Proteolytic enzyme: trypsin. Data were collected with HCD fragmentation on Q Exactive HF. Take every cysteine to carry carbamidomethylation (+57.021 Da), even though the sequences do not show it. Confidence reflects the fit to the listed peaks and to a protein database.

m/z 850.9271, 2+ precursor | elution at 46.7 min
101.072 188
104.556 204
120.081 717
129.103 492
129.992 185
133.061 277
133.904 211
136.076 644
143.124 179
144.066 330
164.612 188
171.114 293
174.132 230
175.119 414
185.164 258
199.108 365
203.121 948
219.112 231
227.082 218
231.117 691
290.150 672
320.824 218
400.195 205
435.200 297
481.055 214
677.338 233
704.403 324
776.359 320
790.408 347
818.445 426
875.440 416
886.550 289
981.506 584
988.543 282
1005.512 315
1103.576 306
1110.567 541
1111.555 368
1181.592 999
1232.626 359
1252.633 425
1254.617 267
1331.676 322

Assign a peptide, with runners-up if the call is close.
- MVFAAAEYNGPVYLR (99%)

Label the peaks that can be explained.
175.119: y1+ +R, 704.403: y6+, 818.445: y7+ +N, 981.506: y8+ +Y, 1110.567: y9+ +E, 1181.592: y10+ +A, 1252.633: y11+ +A, 231.117: b2+ +MV, 203.121: a2+, 219.112: internal-FA, 290.150: internal-FAA, 120.081: F immonium, 136.076: Y immonium

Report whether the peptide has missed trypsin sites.
Count: 0.

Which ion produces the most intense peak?
Ion y10+ is the peak at m/z 1181.592: the last 10 residues (AEYNGPVYLR), charge 1+.